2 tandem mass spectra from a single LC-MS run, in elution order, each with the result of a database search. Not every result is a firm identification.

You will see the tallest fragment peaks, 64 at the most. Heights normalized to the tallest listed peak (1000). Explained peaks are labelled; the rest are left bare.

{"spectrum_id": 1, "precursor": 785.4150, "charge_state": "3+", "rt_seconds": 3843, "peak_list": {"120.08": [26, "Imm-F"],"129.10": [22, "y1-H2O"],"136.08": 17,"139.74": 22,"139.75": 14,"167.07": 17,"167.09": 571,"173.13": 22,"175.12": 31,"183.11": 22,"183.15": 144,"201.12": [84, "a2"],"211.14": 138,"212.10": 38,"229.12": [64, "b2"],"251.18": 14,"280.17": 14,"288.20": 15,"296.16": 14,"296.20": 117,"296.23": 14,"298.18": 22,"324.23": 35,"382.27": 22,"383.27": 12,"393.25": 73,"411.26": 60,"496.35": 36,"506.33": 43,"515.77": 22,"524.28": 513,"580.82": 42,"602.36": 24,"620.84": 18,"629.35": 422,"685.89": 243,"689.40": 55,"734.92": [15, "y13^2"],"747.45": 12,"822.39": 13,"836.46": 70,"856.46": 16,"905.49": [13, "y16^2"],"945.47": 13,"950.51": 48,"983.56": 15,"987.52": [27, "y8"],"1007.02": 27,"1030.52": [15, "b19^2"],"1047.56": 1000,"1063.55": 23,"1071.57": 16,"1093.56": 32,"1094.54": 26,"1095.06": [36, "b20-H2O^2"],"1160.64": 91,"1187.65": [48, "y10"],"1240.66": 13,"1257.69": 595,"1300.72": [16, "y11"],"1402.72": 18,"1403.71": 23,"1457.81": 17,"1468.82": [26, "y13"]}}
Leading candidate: VELSDVQNPAISITENVLHFK selected as M+1
Reliability: very low, 30%
Other contenders: VELSDVQ(+0.98)NPAISITENVLHFK [very low, 25%]; VELSDVQN(+0.98)PAISITENVLHFK [very low, 15%]; anything else [very low, 30%]

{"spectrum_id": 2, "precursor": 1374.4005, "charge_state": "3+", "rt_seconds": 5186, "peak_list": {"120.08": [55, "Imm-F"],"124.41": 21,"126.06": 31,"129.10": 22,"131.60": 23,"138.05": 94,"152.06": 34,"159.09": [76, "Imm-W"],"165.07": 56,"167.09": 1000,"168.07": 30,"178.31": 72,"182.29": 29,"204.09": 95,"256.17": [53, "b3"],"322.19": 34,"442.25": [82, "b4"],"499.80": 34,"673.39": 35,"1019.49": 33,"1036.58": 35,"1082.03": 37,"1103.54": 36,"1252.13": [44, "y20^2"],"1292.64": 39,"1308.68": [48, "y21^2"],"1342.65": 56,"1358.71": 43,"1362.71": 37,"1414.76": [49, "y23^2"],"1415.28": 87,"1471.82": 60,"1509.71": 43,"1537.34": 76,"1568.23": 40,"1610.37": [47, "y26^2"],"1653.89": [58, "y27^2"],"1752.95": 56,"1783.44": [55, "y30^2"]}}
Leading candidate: AALWIGTTSFMILVLPVVFETEKLQM(+15.99)EQQQQLQQR selected as M+1
Reliability: low, 60%
Other contenders: anything else [low, 40%]

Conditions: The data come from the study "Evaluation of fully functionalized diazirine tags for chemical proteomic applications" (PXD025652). The sample derives from Homo sapiens. Photo-affinity labeling with fully functionalized diazirine tags was used to compare the proteins captured by different tags and probes in human cells. Labeled proteins were enriched on streptavidin and quantified by TMT 10-plex proteomics. Digestion of the proteins employed trypsin. Fragment spectra were generated by HCD and measured on Orbitrap Fusion Lumos.